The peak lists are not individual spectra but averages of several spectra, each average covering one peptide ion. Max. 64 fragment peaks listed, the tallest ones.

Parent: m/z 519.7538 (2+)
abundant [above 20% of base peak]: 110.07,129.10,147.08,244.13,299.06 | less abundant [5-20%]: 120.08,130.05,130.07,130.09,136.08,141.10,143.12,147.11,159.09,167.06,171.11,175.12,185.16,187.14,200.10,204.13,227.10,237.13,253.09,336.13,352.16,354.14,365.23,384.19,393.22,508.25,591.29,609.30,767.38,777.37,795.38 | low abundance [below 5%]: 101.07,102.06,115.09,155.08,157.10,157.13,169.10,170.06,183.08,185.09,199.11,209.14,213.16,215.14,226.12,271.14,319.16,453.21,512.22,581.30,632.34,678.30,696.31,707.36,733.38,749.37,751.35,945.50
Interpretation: GVVHDTWPQ
Match probability: 0.99
Elemental formula: C47H67N13O14
Calculated monoisotopic mass: 1037.4930 Da
Share of listed intensity explained: 61%
Bonds covered: 6 of 8
Source protein: PTS system galactitol-specific EIIA component (gatA, P69828)
Protein positions: 30-38
Peaks accounted for:
101.07 → immonium Q
110.07 → immonium H
129.10 → a_2
130.05 → y_1-NH3
147.08 → y_1
157.10 → b_2
159.09 → immonium W
209.14 → internal VH-CO
226.12 → y_2-H2O
227.10 → y_2-NH3
237.13 → internal VH
244.13 → y_2
253.09 → internal HD
336.13 → internal HDT-H2O
352.16 → internal VHD
354.14 → internal HDT
365.23 → a_4
393.22 → b_4
453.21 → internal VHDT
508.25 → b_5
581.30 → a_6
591.29 → b_6-H2O
609.30 → b_6
767.38 → a_7
777.37 → b_7-H2O
795.38 → b_7

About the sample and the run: Sample: Escherichia coli. Tandem mass spectra were obtained by HCD.